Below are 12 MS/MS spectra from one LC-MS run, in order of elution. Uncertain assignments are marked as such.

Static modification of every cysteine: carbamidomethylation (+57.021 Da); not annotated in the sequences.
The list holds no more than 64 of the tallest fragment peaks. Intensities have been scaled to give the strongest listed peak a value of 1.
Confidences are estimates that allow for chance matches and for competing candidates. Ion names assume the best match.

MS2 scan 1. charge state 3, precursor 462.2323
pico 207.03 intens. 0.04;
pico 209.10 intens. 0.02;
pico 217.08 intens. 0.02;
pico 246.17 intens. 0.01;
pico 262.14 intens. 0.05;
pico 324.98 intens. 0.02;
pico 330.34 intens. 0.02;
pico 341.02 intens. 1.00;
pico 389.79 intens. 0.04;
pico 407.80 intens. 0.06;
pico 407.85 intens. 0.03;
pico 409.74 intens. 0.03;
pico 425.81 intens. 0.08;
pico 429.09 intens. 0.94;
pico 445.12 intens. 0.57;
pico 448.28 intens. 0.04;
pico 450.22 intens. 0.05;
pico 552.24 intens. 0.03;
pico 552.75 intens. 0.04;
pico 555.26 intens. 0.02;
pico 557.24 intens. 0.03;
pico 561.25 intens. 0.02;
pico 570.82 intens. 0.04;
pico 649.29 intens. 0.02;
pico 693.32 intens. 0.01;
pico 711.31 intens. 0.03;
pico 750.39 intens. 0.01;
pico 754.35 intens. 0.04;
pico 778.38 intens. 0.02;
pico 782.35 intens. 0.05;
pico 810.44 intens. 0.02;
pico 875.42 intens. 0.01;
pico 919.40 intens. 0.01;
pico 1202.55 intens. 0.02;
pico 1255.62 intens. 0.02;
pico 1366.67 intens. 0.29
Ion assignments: y4 448.28, y8 810.44, y11++ 570.82, y12 1255.62, b5-H2O 557.24, b7-H2O 711.31, b8-H2O 782.35, b9-H2O 919.40, b11-H2O++ 561.25, a2 217.08
Proposed sequence: EDSSRPGAHTTVK
Est. probability: 0.90
Alternative assignments: none
PTMs: none; Theoretical neutral mass: 1383.6743 Da; Bonds covered: 4 of 12

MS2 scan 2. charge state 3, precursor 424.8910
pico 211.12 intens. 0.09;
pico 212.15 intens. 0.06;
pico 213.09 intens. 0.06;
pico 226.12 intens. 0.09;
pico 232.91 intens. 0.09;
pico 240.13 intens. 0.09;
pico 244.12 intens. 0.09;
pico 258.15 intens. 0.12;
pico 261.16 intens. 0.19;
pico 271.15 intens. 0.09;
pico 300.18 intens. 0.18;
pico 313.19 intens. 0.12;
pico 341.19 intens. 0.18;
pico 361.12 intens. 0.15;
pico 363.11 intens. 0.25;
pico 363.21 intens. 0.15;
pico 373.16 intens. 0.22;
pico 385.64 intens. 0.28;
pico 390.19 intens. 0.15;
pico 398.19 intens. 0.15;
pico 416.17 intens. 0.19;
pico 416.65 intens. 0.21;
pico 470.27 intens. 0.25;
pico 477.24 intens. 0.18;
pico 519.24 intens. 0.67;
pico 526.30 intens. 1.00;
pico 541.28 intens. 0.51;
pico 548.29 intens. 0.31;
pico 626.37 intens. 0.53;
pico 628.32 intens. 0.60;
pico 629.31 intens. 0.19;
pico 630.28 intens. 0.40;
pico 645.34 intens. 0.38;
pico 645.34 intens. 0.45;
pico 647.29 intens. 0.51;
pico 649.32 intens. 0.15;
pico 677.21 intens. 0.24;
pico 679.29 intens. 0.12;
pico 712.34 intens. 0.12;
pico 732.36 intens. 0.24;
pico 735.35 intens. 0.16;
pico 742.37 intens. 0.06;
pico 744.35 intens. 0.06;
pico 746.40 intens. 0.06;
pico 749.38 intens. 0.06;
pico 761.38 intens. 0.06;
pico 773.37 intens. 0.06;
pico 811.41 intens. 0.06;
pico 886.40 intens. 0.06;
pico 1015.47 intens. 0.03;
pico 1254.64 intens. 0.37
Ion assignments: y5 548.29, y6 645.34, y7 732.36, b6 541.28, b6++ 271.15, b7 628.32, y2-NH3 258.15, b2-NH3 211.12, b9-NH3++ 390.19, PAA internal 240.13
Proposed sequence: ARGQGASPAAMQK
Est. probability: 0.45
Alternative assignments: none

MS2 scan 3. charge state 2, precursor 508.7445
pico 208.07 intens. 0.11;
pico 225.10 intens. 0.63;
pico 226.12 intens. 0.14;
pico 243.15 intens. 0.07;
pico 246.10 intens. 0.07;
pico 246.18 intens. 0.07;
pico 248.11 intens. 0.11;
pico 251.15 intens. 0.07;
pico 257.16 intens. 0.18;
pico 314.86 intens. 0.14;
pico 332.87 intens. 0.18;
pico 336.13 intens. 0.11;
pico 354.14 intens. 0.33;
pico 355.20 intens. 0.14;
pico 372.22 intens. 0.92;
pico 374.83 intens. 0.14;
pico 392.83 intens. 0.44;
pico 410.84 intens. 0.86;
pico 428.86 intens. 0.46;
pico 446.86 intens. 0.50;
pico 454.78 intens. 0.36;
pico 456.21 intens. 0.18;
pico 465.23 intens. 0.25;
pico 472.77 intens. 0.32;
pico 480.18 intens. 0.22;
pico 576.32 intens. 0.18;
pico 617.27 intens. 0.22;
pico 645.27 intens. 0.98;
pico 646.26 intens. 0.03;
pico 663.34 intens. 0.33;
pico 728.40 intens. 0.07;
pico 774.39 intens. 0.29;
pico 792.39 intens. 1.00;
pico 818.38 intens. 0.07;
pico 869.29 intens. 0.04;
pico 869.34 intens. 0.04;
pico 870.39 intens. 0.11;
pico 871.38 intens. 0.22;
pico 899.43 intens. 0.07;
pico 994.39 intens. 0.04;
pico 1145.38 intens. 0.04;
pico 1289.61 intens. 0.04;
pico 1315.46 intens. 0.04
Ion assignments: nothing assigned
Proposed sequence: no peptide assigned

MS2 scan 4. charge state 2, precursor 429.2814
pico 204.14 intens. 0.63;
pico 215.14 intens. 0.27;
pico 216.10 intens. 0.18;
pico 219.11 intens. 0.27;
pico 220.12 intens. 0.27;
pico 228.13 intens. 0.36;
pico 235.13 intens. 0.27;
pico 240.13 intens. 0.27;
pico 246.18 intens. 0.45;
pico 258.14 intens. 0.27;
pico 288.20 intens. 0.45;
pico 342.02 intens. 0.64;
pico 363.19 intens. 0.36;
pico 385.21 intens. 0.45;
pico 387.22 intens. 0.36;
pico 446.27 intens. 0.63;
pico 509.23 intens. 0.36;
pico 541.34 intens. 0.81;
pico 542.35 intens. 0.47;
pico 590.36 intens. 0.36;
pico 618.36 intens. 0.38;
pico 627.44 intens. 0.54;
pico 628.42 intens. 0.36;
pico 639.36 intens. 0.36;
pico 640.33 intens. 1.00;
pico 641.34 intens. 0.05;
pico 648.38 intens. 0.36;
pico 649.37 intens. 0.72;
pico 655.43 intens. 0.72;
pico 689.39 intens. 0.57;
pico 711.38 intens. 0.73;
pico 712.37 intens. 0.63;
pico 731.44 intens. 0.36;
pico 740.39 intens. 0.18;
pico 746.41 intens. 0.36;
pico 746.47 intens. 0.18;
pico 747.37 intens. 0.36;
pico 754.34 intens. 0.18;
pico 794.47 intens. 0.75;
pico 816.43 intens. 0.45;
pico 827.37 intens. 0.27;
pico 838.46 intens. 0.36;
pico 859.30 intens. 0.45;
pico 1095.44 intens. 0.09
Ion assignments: nothing assigned
Proposed sequence: none found

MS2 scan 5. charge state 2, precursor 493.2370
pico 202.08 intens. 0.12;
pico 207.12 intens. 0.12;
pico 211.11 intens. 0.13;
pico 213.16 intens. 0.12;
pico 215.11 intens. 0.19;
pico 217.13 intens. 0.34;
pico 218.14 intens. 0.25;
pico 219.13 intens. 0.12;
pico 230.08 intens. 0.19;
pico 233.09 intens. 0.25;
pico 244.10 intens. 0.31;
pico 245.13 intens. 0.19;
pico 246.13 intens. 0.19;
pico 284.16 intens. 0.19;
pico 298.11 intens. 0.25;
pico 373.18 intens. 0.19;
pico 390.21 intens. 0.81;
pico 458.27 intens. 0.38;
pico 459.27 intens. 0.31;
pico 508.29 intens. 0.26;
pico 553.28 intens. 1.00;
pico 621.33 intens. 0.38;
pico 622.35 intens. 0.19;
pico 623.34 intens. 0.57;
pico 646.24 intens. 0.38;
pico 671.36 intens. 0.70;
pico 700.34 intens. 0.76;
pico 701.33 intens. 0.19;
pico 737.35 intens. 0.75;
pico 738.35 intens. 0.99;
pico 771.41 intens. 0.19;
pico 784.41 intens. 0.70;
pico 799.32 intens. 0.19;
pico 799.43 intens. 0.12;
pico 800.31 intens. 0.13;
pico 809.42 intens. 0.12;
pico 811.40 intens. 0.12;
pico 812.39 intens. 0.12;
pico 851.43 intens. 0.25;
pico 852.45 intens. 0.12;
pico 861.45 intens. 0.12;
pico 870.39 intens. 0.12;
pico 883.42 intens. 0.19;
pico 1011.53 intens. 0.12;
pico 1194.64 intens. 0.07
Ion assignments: nothing assigned
Proposed sequence: no peptide assigned

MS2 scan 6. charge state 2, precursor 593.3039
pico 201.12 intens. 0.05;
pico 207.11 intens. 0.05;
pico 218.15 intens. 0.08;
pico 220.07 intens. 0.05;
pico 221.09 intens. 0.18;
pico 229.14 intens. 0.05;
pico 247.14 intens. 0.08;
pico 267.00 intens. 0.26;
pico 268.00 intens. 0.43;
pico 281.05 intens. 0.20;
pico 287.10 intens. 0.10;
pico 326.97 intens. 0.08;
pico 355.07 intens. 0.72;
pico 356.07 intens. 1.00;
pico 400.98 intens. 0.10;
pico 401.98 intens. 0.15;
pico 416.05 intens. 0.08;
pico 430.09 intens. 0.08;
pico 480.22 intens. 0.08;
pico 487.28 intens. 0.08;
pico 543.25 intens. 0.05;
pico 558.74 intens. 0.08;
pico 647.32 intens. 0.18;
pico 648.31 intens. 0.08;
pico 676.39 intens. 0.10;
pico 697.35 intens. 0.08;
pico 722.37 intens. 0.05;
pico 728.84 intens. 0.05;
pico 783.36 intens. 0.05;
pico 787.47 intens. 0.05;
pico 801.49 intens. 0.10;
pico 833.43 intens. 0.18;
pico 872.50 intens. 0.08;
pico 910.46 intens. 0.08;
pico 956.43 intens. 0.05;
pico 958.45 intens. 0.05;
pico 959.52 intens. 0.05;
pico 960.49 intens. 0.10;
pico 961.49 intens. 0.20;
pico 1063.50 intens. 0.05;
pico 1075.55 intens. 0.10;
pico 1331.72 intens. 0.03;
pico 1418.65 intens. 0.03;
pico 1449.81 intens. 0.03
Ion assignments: nothing assigned
Proposed sequence: unknown

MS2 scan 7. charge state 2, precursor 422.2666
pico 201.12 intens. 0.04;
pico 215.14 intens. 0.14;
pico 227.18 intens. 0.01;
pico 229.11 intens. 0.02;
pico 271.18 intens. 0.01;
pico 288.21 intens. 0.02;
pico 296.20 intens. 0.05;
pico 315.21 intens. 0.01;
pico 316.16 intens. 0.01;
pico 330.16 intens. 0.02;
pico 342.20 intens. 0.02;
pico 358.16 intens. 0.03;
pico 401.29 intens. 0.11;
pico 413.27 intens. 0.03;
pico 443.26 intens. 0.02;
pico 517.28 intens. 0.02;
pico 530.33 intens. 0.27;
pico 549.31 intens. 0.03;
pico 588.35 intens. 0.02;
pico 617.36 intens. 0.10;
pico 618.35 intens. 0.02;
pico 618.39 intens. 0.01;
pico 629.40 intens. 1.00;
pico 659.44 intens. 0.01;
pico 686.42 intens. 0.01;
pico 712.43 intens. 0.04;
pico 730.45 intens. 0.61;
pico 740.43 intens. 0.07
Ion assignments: y2 288.21, y3 401.29, y4 530.33, y5 629.40, y5++ 315.21, y6 730.45, b2 215.14, b4 443.26, y2-NH3 271.18, y6-H2O 712.43, b3-H2O 296.20, parent-H2O++ 413.27, LL internal 227.18
Proposed sequence: ITVELLR
Est. probability: 0.95
Alternative assignments: none
PTMs: none; Theoretical neutral mass: 842.5226 Da; Bonds covered: 5 of 6

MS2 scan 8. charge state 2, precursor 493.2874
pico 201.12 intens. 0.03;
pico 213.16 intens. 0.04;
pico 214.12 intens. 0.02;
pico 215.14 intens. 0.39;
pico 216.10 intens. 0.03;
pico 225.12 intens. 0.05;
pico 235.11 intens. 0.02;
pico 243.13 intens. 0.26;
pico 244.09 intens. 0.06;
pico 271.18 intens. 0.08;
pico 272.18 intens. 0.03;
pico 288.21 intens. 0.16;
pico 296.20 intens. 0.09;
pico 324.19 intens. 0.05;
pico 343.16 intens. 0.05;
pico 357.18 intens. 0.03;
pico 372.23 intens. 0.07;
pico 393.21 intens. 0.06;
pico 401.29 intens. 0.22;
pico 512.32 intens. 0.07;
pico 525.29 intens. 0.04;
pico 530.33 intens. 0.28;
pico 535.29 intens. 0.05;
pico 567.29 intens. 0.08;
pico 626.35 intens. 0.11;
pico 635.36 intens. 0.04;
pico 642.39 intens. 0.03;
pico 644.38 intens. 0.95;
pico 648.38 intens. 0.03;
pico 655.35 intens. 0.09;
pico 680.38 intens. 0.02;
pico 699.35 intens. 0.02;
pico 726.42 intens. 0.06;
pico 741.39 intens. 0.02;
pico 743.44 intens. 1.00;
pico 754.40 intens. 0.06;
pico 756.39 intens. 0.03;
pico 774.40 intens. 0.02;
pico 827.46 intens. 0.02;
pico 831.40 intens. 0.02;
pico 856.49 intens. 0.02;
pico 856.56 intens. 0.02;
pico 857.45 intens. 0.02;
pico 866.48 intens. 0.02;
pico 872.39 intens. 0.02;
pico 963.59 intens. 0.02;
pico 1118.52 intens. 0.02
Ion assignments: y2 288.21, y3 401.29, y4 530.33, y5 644.38, y6 743.44, y6++ 372.23, b2 243.13, y2-NH3 271.18, y4-H2O 512.32, y6-NH3 726.42, b2-H2O 225.12, b3-H2O 324.19, b5-H2O 567.29, a2 215.14, LV internal 213.16, VN internal 214.12, NE-CO internal 216.10, NE internal 244.09, NEI internal 357.18
Proposed sequence: ELVNEILR
Est. probability: 0.95
Alternative assignments: none
PTMs: none; Theoretical neutral mass: 984.5604 Da; Bonds covered: 5 of 7

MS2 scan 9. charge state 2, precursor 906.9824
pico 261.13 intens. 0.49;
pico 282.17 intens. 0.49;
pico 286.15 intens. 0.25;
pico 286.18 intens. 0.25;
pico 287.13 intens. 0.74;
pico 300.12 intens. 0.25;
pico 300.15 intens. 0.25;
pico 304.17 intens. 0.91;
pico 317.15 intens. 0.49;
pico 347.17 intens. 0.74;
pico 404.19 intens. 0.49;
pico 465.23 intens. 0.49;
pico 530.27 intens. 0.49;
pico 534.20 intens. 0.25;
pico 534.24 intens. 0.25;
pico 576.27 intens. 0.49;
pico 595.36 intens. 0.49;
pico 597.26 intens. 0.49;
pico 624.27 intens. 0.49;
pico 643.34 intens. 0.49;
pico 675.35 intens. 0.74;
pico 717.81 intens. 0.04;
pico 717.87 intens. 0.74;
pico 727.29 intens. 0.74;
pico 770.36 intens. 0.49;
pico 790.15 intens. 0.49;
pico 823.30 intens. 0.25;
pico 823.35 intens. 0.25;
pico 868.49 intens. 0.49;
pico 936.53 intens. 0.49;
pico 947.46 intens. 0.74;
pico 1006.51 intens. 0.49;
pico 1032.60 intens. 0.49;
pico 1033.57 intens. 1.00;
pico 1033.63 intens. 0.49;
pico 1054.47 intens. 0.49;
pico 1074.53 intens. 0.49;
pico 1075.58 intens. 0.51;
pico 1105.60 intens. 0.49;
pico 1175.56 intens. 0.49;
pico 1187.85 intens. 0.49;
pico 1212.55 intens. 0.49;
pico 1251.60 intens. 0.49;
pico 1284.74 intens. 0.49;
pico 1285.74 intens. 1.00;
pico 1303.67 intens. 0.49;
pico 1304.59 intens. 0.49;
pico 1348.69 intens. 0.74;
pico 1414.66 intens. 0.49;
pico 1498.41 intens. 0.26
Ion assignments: nothing assigned
Proposed sequence: not identified

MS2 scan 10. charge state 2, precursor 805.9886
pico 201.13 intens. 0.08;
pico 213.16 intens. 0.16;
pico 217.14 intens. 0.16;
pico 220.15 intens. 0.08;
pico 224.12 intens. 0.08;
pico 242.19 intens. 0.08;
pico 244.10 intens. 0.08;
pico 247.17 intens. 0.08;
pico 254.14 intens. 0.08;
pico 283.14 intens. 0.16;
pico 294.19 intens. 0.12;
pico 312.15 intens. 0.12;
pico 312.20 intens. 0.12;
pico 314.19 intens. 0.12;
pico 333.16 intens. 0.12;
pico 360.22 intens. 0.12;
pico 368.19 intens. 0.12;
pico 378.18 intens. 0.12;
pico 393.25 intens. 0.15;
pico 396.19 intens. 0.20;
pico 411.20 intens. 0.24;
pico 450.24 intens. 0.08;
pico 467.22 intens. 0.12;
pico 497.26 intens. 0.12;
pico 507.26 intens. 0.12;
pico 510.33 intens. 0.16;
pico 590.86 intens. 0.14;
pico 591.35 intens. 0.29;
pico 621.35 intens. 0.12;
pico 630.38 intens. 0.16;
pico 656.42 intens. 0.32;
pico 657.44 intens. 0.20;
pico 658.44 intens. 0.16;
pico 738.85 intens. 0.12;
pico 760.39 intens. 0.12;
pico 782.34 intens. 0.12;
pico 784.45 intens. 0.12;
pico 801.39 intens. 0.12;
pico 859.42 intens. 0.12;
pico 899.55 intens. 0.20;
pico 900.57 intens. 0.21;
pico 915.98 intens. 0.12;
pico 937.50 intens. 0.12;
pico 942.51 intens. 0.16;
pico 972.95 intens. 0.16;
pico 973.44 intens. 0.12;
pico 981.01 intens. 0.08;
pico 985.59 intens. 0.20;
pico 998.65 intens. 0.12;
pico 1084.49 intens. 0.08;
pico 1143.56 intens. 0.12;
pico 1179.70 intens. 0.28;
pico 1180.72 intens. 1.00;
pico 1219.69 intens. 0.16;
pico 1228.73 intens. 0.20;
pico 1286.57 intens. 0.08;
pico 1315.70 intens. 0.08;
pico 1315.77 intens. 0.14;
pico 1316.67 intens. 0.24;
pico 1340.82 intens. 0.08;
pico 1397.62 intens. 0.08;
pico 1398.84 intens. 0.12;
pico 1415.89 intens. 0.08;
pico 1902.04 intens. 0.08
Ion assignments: y6 760.39, y10 1228.73, y12 1398.84, b2 213.16, y7-NH3++ 450.24
Proposed sequence: VLVAKALRQTNELR
Est. probability: 0.35
Alternative assignments: none

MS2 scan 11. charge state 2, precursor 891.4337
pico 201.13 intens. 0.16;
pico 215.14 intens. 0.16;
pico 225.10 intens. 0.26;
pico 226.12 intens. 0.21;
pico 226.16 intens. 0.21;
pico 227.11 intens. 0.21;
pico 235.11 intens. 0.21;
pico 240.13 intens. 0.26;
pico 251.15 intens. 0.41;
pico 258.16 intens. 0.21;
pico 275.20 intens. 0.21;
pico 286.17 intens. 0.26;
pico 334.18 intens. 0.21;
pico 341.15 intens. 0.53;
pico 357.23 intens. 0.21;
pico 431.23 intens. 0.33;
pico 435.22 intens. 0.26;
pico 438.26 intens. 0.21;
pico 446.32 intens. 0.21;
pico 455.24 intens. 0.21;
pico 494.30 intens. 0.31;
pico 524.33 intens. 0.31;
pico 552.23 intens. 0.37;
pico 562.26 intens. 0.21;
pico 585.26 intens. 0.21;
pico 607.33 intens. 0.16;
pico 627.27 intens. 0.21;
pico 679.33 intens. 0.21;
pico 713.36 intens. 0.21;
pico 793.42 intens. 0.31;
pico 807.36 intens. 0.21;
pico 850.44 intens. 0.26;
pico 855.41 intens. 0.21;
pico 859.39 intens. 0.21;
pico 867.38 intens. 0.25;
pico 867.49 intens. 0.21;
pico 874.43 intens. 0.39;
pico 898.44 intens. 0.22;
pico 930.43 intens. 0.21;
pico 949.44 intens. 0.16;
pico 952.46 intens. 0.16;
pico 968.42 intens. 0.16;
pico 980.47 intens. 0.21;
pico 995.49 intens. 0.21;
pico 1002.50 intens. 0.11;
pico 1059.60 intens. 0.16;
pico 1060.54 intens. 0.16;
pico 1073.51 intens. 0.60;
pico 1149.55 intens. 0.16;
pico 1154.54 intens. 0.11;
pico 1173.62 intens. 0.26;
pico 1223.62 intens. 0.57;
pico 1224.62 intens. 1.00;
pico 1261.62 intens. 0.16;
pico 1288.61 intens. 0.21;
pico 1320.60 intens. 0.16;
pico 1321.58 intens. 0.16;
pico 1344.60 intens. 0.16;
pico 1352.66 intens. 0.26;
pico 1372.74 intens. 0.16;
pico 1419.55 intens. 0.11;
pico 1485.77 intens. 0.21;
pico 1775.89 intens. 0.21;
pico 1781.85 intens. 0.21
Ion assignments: nothing assigned
Proposed sequence: none found

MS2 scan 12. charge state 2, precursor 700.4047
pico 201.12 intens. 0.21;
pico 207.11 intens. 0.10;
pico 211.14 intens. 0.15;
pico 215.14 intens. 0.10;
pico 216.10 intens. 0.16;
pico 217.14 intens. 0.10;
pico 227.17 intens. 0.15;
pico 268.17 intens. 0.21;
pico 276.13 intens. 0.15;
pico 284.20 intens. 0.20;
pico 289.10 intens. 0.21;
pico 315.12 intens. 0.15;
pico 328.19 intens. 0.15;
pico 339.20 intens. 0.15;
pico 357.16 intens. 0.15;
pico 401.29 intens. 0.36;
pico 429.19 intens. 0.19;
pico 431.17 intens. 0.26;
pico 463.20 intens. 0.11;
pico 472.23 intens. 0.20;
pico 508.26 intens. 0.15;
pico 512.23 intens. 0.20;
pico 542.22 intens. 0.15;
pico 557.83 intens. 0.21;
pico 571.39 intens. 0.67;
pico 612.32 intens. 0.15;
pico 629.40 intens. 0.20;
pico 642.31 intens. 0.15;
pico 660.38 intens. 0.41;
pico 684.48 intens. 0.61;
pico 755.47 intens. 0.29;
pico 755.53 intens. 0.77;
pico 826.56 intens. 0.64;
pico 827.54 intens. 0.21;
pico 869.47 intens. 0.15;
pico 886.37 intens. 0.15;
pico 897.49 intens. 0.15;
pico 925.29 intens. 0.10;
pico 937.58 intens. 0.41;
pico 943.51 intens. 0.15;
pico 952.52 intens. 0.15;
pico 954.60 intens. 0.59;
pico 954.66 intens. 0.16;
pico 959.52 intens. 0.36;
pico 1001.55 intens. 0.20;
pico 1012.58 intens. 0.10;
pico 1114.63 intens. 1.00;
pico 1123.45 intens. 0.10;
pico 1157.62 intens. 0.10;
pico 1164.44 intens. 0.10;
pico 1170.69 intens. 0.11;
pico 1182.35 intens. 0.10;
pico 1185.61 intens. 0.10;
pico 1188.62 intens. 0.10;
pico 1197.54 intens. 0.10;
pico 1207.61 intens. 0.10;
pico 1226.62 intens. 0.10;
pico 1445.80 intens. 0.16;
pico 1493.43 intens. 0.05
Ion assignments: y3 401.29, y5 571.39, y6 684.48, y8 826.56, y9 954.60, y10 1114.63, y10++ 557.83, y9-NH3 937.58, b3-H2O 268.17, LGL internal 284.20, CQAA internal 431.17
Proposed sequence: ATLCQAALGLLLR
Est. probability: 0.95
Alternative assignments: none
PTMs: only the fixed ones; Theoretical neutral mass: 1398.8017 Da; Bonds covered: 6 of 12

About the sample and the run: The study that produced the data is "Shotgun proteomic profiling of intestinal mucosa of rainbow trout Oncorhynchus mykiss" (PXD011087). The sample comes from Oncorhynchus mykiss. Recorded for this sample: material: posterior intestinal mucosa; treatment: mock exposure (sterile tryptic soya broth); time: 3 days post exposure; extract: FASP tryptic digest. Digestion was done with trypsin. The instrument was TripleTOF 5600.